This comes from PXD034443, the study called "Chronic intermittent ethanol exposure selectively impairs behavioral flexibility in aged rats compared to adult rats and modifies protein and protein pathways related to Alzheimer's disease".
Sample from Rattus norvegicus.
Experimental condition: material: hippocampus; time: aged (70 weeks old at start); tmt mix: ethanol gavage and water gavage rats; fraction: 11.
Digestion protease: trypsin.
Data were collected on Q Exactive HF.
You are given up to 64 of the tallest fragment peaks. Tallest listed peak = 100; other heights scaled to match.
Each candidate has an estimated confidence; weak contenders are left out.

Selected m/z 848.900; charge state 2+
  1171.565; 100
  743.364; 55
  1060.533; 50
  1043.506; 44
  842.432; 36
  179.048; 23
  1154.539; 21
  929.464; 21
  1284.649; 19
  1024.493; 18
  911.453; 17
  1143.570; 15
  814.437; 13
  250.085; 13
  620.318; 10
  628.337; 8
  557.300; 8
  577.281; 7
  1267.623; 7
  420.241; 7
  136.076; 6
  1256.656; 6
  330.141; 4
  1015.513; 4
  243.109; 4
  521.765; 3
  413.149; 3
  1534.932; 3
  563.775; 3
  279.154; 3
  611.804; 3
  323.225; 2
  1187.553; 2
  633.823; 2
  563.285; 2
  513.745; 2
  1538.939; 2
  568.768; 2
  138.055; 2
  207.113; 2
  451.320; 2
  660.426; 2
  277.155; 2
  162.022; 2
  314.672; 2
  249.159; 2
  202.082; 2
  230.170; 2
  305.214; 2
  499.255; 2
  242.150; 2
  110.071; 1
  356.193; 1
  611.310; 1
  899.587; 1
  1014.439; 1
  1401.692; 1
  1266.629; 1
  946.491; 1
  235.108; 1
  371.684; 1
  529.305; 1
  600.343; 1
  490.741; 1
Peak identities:
immonium H	110.071
immonium Y	136.076
y1	179.048
int(SN)	202.082
int(YA-CO)	207.113
int(YA)	235.108
int(QL)	242.150
int(NQ)	243.109
int(LY-CO)	249.159
y2	250.085
int(LY)	277.155
whole tag	305.214
int(SNQ)	330.141
int(NQL)	356.193
y3	413.149
b1	420.241
b7-NH3^2+	513.745
a2	529.305
b2	557.300
b8-H2O^2+	577.281
a3	600.343
b3	628.337
b9-H2O^2+	633.823
b4	743.364
a5	814.437
b5	842.432
b6-H2O	911.453
b6	929.464
a7	1015.513
b7	1043.506
a8	1143.570
b8-NH3	1154.539
b8	1171.565
a9	1256.656
b9-H2O	1266.629
b9-NH3	1267.623
b9	1284.649
Assignment: [TMTpro]-DHADVSNQLYAC[Carbamidomethyl] [99%]
Elemental formula: C65[13C]7H110N18[15N]2O25S | Matched intensity: 79% | Cleavages seen: 11 of 11 | Observed mass: 1695.785 Da | Termini: one end was not made by the enzyme